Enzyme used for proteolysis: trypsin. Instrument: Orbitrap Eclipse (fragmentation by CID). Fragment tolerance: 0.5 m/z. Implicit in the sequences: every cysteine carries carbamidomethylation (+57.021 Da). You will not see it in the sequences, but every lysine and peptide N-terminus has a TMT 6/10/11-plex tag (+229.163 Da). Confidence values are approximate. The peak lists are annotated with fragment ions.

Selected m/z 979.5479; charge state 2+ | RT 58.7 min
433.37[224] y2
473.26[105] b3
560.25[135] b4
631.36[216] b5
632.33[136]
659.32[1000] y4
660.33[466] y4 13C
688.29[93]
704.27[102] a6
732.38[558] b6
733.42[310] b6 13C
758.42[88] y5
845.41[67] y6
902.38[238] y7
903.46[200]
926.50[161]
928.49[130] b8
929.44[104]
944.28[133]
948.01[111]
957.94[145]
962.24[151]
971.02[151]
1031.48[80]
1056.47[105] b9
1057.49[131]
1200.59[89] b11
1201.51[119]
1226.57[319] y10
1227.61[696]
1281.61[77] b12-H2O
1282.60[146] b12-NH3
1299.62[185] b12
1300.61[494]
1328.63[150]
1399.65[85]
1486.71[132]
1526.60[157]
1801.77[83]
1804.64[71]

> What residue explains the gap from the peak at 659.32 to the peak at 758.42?
Delta = 99.10; match: valine (V) (residue mass 99.07).

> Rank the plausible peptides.
GSVSATPVQGSVPEGK
Confidence in the match: 99%

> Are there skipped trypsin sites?
Count: 0.

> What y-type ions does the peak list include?
y2, y4, y5, y6, y7 and y10.

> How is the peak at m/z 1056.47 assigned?
The signal at m/z 1056.47 is annotated b9: the first 9 residues (GSVSATPVQ), charge 1+.

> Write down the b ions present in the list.
b3, b4, b5, b6, b8, b9, b11 and b12.